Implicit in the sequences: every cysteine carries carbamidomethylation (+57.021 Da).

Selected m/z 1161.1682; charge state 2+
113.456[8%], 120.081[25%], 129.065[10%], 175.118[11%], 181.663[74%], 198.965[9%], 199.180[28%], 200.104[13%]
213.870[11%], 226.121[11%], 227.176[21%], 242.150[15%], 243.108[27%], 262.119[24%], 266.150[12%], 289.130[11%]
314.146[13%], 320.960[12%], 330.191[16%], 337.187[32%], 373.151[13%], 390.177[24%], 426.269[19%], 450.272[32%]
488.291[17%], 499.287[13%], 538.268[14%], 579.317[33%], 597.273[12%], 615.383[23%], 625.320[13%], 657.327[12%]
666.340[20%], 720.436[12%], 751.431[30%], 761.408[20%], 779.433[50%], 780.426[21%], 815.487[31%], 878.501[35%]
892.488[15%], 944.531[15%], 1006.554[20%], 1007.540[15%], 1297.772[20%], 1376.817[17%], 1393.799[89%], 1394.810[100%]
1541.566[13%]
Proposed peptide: LLFNQAGALPPAALESLVQQLK
Estimated probability: 0.90
Modified residues: none
Molecular formula: C107H177N27O30
Monoisotopic mass: 2320.3155 Da
Backbone bonds with an ion: 6 of 21
Protein match: Thioredoxin (trxB1, L7N664)
Species: Mycobacterium tuberculosis
Neutral mass: 2320.322 Da
Fragment matches:
113.456[8%] (none), 120.081[25%] (F immonium), 129.065[10%] (none), 175.118[11%] (none), 181.663[74%] (none), 198.965[9%] (none), 199.180[28%] (a2), 200.104[13%] (internal AGA)
213.870[11%] (none), 226.121[11%] (none), 227.176[21%] (b2), 242.150[15%] (internal GAL), 243.108[27%] (none), 262.119[24%] (none), 266.150[12%] (internal PPA), 289.130[11%] (none)
314.146[13%] (internal NQA), 320.960[12%] (none), 330.191[16%] (none), 337.187[32%] (internal PPAA), 373.151[13%] (none), 390.177[24%] (internal FNQ), 426.269[19%] (none), 450.272[32%] (internal PPAAL)
488.291[17%] (b4), 499.287[13%] (y4-NH3), 538.268[14%] (none), 579.317[33%] (internal PPAALE), 597.273[12%] (none), 615.383[23%] (y5), 625.320[13%] (none), 657.327[12%] (none)
666.340[20%] (none), 720.436[12%] (none), 751.431[30%] (none), 761.408[20%] (none), 779.433[50%] (none), 780.426[21%] (none), 815.487[31%] (y7), 878.501[35%] (none)
892.488[15%] (none), 944.531[15%] (y8), 1006.554[20%] (none), 1007.540[15%] (none), 1297.772[20%] (none), 1376.817[17%] (none), 1393.799[89%] (y13), 1394.810[100%] (y13 iso1)
1541.566[13%] (none)

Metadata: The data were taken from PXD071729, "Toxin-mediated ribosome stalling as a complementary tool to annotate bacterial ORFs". Organism: Mycobacterium tuberculosis H37Rv. Proteolytic enzyme: trypsin. MS/MS acquired on Orbitrap Eclipse.